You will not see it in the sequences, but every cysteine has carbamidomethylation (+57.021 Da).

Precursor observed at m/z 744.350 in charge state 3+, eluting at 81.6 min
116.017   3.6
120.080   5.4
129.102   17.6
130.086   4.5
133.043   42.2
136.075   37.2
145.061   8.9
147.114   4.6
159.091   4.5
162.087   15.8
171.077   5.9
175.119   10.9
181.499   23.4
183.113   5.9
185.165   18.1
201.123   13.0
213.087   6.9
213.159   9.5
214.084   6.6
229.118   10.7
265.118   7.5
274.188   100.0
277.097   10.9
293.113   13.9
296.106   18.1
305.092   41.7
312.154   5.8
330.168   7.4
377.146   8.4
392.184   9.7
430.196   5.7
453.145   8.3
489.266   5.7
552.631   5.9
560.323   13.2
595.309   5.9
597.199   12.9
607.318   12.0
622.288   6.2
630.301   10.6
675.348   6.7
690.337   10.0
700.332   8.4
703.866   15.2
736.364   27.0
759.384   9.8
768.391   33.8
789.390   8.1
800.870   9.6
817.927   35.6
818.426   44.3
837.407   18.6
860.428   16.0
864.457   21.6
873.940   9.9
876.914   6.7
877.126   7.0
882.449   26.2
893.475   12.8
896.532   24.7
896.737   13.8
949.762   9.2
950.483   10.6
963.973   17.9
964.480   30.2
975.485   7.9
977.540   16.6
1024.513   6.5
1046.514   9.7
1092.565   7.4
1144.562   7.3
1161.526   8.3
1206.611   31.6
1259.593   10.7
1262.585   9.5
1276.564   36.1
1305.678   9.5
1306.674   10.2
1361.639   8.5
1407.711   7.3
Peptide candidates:
1) SGCYEVETVNDLKEFADVR: 99%
Monoisotopic mass: 2230.0212 Da | Bond coverage: 15 of 18 | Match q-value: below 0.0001
Peak identities: 274.188 y2 | 818.426 y14(2+) isotope | 133.043 immonium C(cam) | 305.092 b3 | 136.075 immonium Y | 817.927 y14(2+) | 768.391 y13(2+) | 1206.611 y10 | 964.480 y16(2+) isotope | 736.364 y6 | 882.449 y15(2+) | 864.457 y7 | 963.973 y16(2+) | 977.540 y8 | 703.866 y12(2+) | 293.113 internal YE | 201.123 internal TV | 597.199 b5 | 607.318 y5 | 277.097 a3 | 175.119 y1 | 229.118 internal EV | 1306.674 y11 isotope | 873.940 y15-17(2+) | 759.384 y13-18(2+) | 392.184 internal YEV | 1305.678 y11 | 145.061 b2 | 453.145 internal CYE | 265.118 internal YE-28 | 1092.565 y9 | 330.168 internal VET | 183.113 internal TV-18 | 312.154 internal VET-18 | 430.196 internal TVND | 120.080 immonium F

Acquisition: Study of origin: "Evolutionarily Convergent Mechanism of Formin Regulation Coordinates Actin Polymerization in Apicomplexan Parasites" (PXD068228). The sample was obtained from Toxoplasma gondii ME49. The sample: strain: ME49; extract: in-gel tryptic digest. The protein sample was treated with trypsin for digestion. Recorded on Orbitrap Eclipse.